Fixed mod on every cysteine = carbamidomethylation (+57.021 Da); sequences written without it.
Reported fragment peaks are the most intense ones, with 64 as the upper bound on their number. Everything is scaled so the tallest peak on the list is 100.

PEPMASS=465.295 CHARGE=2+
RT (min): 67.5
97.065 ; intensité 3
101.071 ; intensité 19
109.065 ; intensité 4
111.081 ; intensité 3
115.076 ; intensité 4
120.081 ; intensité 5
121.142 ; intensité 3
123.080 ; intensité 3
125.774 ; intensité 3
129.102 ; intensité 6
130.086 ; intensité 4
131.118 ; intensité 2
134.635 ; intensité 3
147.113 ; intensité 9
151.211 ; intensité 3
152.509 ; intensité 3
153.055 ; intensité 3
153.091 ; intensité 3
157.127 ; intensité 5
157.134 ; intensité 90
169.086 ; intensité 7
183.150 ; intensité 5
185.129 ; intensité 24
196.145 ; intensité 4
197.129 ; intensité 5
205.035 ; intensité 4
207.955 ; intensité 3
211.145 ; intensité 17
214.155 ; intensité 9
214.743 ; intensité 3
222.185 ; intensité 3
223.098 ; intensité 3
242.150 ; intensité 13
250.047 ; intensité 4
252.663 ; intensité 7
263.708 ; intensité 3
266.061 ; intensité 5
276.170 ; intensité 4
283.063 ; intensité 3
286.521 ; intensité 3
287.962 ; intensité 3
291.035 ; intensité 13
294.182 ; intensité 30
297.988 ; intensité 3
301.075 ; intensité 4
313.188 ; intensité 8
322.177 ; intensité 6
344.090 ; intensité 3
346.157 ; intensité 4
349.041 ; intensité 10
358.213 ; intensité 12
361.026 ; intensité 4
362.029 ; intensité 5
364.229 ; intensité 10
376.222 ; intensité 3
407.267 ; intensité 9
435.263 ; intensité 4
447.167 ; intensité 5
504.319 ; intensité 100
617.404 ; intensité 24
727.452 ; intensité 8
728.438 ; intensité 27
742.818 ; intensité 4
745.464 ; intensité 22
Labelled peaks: 504.319 y4+, 157.134 a2+, 294.182 y2+, 728.438 y6-NH3+, 617.404 y5+, 185.129 b2+, 745.464 y6+, 101.071 immonium Q, 211.145 int. IP, 242.150 int. LQ, 358.213 int. PLF, 214.155 int. LQ-CO, 407.267 y3+, 147.113 y1+, 313.188 b3+, 252.663 y4++, 129.102 y1-H2O+, 183.150 int. IP-CO, 120.081 immonium F, 276.170 y2-H2O+, 130.086 y1-NH3+
Match: ALQIPLFK
Confidence: near certain
Modified residues: none; Intensity explained: 71%; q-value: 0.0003; From protein: Helicase SKI2W, putative (PBANKA_0811100, A0A509AIE8); Position in protein: 826-833; Protein's organism: Plasmodium berghei

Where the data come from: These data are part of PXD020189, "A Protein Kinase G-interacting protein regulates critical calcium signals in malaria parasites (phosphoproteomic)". The sample material stems from Plasmodium berghei ANKA. The study examines how the cGMP-dependent protein kinase PKG controls calcium signals in malaria parasites through its partner protein ICM1. Phosphoproteomic analysis in Plasmodium berghei gametocytes maps a densely phosphorylated ICM1 region whose phosphorylation depends on PKG activity. Conditions of this sample: strain: ANKA. Proteins were subjected to digestion with trypsin. Acquisition was done on Orbitrap Fusion Lumos.